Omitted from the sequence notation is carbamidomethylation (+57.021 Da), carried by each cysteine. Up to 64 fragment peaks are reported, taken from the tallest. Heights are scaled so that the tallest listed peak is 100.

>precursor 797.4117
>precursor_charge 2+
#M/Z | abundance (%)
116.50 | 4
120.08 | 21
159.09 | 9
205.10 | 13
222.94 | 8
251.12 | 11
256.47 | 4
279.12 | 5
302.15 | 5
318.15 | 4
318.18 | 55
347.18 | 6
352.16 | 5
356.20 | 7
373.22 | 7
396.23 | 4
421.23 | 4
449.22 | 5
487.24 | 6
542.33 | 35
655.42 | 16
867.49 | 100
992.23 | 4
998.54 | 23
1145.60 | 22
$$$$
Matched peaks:
- Imm-F, 120.08
- b2, 205.10
- int(MF-CO), 251.12
- int(MF), 279.12
- int(GLM), 302.15
- b3, 318.18
- int(LPNA), 396.23
- b4, 449.22
- y5, 542.33
- y6, 655.42
- y8, 867.49
- y9, 998.54
- y10, 1145.60
Candidate: FGLMFMPDLPNALK
Assignment confidence: 0.99
Chemical formula: C75H116N16O18S2
Calculated mass: 1592.8095 Da
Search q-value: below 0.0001
From protein: Putative methyltransferase type 11 (NVIE_027650, A0A060HUD7)
Protein positions: 51-64
Order taken from the database: F1-G2, P7-D8, P10-K14

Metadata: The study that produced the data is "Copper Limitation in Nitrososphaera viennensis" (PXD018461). The sample was prepared from Nitrososphaera viennensis EN76. Conditions of this sample: strain: EN76; material: cells; treatment: copper limitation (TETA chelator); time: 13 days; extract: TRIzol protein extract. Enzyme: trypsin. Mass spectrometer used: Q Exactive Plus. Peaks come from MaxQuant's processed lists, in which most multiply charged fragments are given as 1+.